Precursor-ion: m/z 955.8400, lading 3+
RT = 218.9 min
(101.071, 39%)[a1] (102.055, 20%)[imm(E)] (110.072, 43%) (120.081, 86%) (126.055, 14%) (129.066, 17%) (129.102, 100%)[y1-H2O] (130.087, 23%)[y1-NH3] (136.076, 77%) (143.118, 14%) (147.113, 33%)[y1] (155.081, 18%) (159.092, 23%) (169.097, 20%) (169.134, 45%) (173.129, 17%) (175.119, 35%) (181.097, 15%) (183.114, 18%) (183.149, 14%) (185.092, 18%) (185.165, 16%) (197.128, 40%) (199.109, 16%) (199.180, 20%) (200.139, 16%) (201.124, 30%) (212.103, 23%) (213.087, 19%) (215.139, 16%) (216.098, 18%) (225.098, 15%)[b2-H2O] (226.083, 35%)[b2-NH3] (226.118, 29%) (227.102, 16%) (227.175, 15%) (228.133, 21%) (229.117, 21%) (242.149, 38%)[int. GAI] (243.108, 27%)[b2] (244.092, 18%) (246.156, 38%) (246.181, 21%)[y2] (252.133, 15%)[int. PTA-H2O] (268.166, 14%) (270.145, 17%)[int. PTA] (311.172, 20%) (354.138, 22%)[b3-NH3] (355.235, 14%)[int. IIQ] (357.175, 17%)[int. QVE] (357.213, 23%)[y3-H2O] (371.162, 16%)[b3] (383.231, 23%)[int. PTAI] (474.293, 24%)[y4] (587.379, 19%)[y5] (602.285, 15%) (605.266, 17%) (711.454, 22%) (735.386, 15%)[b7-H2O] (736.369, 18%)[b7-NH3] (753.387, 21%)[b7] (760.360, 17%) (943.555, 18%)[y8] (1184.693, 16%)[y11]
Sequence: QNQPTAIIQVEDQNTGAIENIIVEVK via the M+1 peak
Match confidence: 90%
Other possibilities: n/a
PTMs: none; Theoretical neutral mass: 2863.4927 Da; Explained intensity: 40%; Bond coverage: 9 of 25; Source protein: Transcriptional repressor CTCF (CTCF, P49711); Residues: 664-689; Precursor neutral mass: 2864.498 Da (M+1 peak)

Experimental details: The sample is from Homo sapiens. Experimental condition: material: fibroblast cells; treatment: interleukin 1-beta; extract: nuclear protein fraction; method: data-dependent LC-MS/MS, Q Exactive, label-free. Enzyme: trypsin. The method of fragmentation was HCD.